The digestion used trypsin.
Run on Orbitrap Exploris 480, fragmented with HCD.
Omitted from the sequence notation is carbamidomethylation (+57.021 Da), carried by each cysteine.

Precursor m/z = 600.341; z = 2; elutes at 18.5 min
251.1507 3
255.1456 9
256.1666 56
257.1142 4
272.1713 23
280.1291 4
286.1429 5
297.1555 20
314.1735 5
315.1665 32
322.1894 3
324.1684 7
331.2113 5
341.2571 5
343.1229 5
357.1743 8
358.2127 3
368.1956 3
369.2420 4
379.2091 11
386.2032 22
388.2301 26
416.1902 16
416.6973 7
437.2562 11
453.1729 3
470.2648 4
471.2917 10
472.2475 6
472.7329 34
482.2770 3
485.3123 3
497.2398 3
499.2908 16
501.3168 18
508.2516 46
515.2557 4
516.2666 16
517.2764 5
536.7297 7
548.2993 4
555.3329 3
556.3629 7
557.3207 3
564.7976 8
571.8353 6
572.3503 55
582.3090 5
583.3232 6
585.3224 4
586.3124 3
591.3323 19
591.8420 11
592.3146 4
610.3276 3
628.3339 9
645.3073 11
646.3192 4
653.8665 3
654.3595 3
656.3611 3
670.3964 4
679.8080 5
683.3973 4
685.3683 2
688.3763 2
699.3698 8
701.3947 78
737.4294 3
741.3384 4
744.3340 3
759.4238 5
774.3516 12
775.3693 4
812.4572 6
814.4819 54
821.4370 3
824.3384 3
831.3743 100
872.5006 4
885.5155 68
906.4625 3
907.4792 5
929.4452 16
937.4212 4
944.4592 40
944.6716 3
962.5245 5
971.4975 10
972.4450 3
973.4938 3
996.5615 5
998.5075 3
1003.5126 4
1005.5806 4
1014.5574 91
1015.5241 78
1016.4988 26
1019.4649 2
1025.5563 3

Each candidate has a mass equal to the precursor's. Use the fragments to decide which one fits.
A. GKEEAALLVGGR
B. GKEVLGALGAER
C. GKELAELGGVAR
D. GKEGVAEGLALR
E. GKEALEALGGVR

It is E, GKEALEALGGVR.

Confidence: 0.99
Peaks accounted for:
- 297.1555: b3-H2O
- 314.1735: internal EAL
- 315.1665: b3
- 331.2113: y3
- 368.1956: b4-H2O
- 386.2032: b4
- 388.2301: y4
- 471.2917: a5
- 499.2908: b5
- 501.3168: y5
- 555.3329: y6-NH3
- 571.8353: y11^2
- 572.3503: y6
- 591.3323: precursor-H2O^2
- 610.3276: b6-H2O
- 628.3339: b6
- 699.3698: b7
- 701.3947: y7
- 812.4572: b8
- 814.4819: y8
- 885.5155: y9
- 996.5615: y10-H2O
- 1014.5574: y10
- 1025.5563: b11
Probably co-isolated: ALALGEEHGFR (2+), giving b3 256.1666, y2 322.1894, y3 379.2091, y4 516.2666, y5 645.3073, y6 774.3516, y7 831.3743, y8 944.4592